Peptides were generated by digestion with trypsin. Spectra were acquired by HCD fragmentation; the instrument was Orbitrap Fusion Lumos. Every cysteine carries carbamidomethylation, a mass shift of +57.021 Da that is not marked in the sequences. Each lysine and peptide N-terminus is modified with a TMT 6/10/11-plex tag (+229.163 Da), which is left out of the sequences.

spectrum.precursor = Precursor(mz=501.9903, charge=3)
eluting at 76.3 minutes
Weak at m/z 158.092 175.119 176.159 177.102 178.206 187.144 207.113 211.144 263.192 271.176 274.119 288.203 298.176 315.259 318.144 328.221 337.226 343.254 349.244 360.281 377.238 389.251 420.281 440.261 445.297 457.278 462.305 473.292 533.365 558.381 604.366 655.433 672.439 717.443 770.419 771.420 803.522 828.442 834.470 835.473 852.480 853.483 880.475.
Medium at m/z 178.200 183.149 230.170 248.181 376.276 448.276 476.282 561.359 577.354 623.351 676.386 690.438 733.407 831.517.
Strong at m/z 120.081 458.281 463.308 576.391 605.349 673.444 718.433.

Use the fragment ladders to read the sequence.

Since the precursor at m/z 501.9903 has charge 3+, its neutral mass is 1502.949 Da.

y series (read from the C-terminus; start 19.018, water plus a proton):
y1 376.276: +357.258 = K(+229.16)
y2 463.308: +87.032 = S
y3 576.391: +113.083 = L/I
y4 673.444: +97.053 = P
Remainder from the last y ion to MH+: 830.51 = a gap, left open

Starting from a proton (1.007), the b series reads from the N-terminus:
b1 343.254: +342.247 = L/I with the terminal +229.16
b2 458.281: +115.027 = D
b3 605.349: +147.068 = F
b4 718.433: +113.084 = L/I
b5 831.517: +113.084 = L/I

The sequence assigned to this spectrum is LDFLIPLSK, and its computed mass is 1502.948 Da. The ladders do not distinguish L from I.

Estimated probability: 99%
Fragment ions:
120.081	imm(F)
183.149	int. IP-CO
211.144	int. IP
230.170	cleaved tag
298.176	int. PLS
315.259	a1
328.221	y4-H2O(2+)
337.226	y4(2+)
343.254	b1
376.276	y1
445.297	y2-H2O
458.281	b2
463.308	y2
558.381	y3-H2O
576.391	y3
577.354	a3
605.349	b3
655.433	y4-H2O
673.444	y4
690.438	a4
718.433	b4
803.522	a5
831.517	b5
Probably mixed in: FALDGFFSTIR/3 at m/z 501.61, with y1 175.119, y2 288.203, y3 389.251, b2 448.276, y4 476.282, b3 561.359, y5 623.351, b4 676.386, b5 733.407, y6 770.419, b6 880.475